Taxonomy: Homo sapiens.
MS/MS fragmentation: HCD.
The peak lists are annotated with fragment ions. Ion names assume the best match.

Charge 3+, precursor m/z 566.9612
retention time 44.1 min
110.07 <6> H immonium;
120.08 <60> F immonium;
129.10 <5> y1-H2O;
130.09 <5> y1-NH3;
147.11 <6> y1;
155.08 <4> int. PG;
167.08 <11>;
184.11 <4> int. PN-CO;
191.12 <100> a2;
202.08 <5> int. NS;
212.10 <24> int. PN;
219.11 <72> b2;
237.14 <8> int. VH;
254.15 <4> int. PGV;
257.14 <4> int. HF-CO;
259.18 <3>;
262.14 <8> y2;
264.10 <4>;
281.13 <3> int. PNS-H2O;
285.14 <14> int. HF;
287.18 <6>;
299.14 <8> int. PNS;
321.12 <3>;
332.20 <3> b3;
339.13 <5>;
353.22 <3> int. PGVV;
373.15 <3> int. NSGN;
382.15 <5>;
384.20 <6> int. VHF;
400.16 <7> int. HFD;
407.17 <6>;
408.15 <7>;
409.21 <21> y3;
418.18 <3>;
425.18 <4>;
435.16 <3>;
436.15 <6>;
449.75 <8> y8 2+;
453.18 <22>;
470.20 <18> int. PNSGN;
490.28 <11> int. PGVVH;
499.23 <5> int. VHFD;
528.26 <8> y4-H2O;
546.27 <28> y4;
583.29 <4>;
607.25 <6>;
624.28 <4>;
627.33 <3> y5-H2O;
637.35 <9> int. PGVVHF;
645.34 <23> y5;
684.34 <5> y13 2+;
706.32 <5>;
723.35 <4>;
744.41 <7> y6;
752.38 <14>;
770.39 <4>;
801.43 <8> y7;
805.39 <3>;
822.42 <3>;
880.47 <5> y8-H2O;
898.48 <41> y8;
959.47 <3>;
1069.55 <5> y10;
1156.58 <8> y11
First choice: AFLPNSGNPGVVHFDK [near certain]
Modifications: none; Molecular formula: C78H115N21O22; Monoisotopic mass: 1697.8526 Da; Protein's organism: Homo sapiens; Order taken from the database: A1-F2, P4-N5, G7-N8